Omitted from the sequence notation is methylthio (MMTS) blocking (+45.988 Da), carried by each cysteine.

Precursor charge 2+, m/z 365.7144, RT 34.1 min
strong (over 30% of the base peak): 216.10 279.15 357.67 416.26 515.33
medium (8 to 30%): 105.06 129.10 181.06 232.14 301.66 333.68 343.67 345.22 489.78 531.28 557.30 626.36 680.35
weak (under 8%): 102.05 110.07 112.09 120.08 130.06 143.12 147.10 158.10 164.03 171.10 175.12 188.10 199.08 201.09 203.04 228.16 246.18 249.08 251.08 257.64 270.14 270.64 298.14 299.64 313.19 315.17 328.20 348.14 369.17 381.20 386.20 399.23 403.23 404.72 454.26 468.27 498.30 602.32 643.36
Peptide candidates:
#1 SQVALGR (99%)
Modifications: none
Error: +1.2 ppm
Backbone bonds with an ion: 5 of 6
Protein's organism: Heligmosomoides polygyrus
Residues whose order the peaks leave open: S1-Q2
Fragment matches: {"515.33": "y5", "216.10": "b2", "416.26": "y4", "626.36": "y6-NH3", "345.22": "y3", "232.14": "y2", "175.12": "y1", "315.17": "b3", "188.10": "a2", "328.20": "y3-NH3", "399.23": "y4-NH3", "498.30": "y5-NH3", "298.14": "b3-NH3", "112.09": "R-NH3 immonium", "386.20": "b4"}

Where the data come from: The sample derives from Heligmosomoides polygyrus bakeri. Conditions of this sample: material: excretory-secretory products; time: L4 stage (6 days post infection). Proteolysis was carried out with trypsin. Which instrument? LTQ Orbitrap Elite.